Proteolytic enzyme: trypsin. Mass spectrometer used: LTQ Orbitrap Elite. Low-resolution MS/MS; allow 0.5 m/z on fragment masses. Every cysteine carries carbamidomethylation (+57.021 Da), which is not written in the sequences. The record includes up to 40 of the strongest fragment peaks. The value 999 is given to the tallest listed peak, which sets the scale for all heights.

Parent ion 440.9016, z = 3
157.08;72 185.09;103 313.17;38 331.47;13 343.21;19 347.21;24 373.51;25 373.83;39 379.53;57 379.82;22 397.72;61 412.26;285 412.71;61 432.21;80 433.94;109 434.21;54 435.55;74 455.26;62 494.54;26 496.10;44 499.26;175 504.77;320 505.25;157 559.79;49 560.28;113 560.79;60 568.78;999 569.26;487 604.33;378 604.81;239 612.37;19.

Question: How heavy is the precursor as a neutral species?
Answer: 1319.683 Da. Working: subtract the proton mass 1.00728 from the m/z, then multiply by 3.

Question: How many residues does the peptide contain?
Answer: 11 residues in total.

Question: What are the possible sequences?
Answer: LAQVDYQRAEK
Match probability: 99%

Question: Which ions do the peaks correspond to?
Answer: y3 +AEK 347.21; y7^2 455.26; y8^2 +V 504.77; y9^2 +Q 568.78; y10^2 +A 604.33; b2 +LA 185.09; b3 +Q 313.17; b4 +V 412.26; y9-NH3^2 or y9-H2O^2 560.28

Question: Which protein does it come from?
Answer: Efflux transporter periplasmic adaptor subunit (BAE30_05715, A0A1E7YXL7), residues 118 to 128.

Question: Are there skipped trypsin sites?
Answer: Missed after R8; count 1.